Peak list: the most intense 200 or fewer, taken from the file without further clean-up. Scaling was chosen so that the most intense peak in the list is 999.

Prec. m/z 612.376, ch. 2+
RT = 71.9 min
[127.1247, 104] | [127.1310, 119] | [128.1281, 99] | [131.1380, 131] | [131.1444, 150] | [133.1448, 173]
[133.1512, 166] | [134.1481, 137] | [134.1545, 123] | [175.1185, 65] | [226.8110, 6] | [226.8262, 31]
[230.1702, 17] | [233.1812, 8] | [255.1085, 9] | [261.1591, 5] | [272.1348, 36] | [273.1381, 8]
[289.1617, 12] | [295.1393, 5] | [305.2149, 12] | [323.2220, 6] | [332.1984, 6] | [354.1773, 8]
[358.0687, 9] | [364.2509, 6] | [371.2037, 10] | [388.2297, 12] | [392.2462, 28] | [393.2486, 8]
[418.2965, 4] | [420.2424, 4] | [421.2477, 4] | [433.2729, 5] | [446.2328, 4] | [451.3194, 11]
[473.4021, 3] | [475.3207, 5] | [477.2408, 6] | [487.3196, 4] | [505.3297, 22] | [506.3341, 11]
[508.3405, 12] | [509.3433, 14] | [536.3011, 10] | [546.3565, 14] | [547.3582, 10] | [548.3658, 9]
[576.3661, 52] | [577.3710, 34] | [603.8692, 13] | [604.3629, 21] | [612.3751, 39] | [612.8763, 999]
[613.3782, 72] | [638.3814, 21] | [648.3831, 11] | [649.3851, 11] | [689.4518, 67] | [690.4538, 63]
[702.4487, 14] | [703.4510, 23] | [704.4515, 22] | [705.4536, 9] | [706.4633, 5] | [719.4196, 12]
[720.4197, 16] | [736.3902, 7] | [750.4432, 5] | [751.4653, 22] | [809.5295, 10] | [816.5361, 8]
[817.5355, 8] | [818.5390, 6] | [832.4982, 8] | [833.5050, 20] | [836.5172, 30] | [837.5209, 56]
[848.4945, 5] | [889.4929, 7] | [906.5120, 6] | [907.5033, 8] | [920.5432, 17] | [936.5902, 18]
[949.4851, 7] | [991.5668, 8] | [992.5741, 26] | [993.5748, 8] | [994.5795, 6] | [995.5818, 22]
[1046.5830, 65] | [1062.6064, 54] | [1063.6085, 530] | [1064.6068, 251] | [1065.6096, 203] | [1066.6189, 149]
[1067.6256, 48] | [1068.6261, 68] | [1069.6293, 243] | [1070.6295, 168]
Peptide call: (+304.21)-SIALFVNR [0.99]
Elemental formula: C50[13C]7H95N13[15N]2O14
Calculated monoisotopic mass: 1222.7358 Da
Bonds covered: 7 of 7
Protein's organism: Bdellovibrio bacteriovorus
Residues the ladder does not order: none
Fragment annotation: {"127.12": "reporter ion", "127.13": "reporter ion", "128.13": "reporter ion", "131.14": "reporter ion", "131.14": "reporter ion", "133.14": "reporter ion", "133.15": "reporter ion", "134.15": "reporter ion", "134.15": "reporter ion", "175.12": "y1", "272.13": "y2-NH3", "273.14": "y2-NH3 M+1", "289.16": "y2", "305.21": "intact tag", "332.20": "internal ALF", "364.25": "a1", "371.20": "y3-NH3", "388.23": "y3", "392.25": "b1", "393.25": "b1 M+1", "487.32": "b2-H2O", "505.33": "b2", "506.33": "b2 M+1", "576.37": "b3", "577.37": "b3 M+1", "612.38": "p 2+", "648.38": "y5", "689.45": "b4", "719.42": "y6", "832.50": "y7", "836.52": "b5"}

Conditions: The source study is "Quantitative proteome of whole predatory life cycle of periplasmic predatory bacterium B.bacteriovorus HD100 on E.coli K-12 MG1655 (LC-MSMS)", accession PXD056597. organism=Bdellovibrio bacteriovorus HD100. Experimental condition: strain: HD100 and K-12 MG1655; material: cell pellet; genotype: wild type; medium: Ca/HEPES buffer. Peptides were produced with trypsin as the protease. Instrument used: Orbitrap Fusion Lumos.